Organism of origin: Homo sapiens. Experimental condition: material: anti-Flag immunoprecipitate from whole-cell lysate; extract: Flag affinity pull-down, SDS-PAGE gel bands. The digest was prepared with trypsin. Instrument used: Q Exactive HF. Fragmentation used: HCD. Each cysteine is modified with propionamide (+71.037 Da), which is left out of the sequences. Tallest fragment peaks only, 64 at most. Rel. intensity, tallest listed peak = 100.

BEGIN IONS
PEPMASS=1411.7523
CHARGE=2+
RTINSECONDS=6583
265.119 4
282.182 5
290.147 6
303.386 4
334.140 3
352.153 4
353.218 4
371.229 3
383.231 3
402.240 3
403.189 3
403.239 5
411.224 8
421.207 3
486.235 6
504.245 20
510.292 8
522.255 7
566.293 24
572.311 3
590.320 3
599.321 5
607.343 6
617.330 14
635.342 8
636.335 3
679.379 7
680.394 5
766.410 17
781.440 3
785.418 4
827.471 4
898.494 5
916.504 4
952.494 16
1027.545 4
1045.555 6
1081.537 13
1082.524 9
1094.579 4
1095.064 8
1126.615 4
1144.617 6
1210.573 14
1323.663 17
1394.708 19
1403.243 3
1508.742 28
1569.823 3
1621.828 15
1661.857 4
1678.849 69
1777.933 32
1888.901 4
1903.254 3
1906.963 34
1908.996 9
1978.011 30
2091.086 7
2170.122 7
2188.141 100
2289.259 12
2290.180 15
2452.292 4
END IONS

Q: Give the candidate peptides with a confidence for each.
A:
#1 LGLSYTPLAEVGLNALEEWSIYIDR (0.90)

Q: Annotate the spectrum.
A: 290.15 -> y2 | 566.29 -> y4 | 679.38 -> y5 | 766.41 -> y6 | 952.49 -> y7 | 1081.54 -> y8 | 1210.57 -> y9 | 1323.66 -> y10 | 1394.71 -> y11 | 1508.74 -> y12 | 1621.83 -> y13 | 1678.85 -> y14 | 1777.93 -> y15 | 1906.96 -> y16 | 1978.01 -> y17 | 2091.09 -> y18 | 2188.14 -> y19 | 1094.58 -> y19^2 | 371.23 -> b4 | 635.34 -> b6 | 916.50 -> b9 | 1045.56 -> b10 | 1144.62 -> b11 | 2170.12 -> y19-H2O | 353.22 -> b4-H2O | 617.33 -> b6-H2O | 827.47 -> b8-H2O | 898.49 -> b9-H2O | 1027.55 -> b10-H2O | 1126.62 -> b11-H2O | 607.34 -> a6 | 1403.24 -> parent-NH3^2 | 265.12 -> internal-YT | 282.18 -> internal-PLA | 334.14 -> internal-SYT-H2O | 352.15 -> internal-SYT | 383.23 -> internal-TPLA | 411.22 -> internal-PLAE | 421.21 -> internal-GLSY | 510.29 -> internal-PLAEV

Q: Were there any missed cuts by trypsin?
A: There are none.

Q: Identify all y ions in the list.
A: y2, y4, y5, y6, y7, y8, y9, y10, y11, y12, y13, y14, y15, y16, y17, y18 and y19.